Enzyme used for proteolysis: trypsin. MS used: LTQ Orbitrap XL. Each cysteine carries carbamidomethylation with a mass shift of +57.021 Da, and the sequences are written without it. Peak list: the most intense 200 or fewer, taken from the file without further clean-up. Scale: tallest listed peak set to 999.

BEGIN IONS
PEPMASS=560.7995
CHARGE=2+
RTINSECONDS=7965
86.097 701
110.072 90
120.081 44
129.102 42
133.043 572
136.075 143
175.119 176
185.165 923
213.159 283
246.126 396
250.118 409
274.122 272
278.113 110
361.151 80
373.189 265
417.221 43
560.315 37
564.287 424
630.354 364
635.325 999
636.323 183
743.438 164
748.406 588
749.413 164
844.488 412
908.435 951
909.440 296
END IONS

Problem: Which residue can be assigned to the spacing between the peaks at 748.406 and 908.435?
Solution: Difference 160.029, in line with cysteine (C) with carbamidomethylation (residue mass 160.031).

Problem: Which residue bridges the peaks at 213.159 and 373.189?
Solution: Observed 160.030, residue mass 160.031, matched to cysteine (C) with carbamidomethylation.

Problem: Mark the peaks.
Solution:
- 86.097: imm L/I
- 120.081: imm F
- 133.043: imm C(cam)
- 175.119: y1
- 185.165: a2
- 213.159: b2
- 246.126: int LC-CO
- 274.122: int LC
- 373.189: b3
- 417.221: y3
- 564.287: y4
- 635.325: y5
- 636.323: y5 13C
- 748.406: y6
- 749.413: y6 13C
- 908.435: y7
- 909.440: y7 13C

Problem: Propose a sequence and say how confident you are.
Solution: VLCLAFNQR, 99%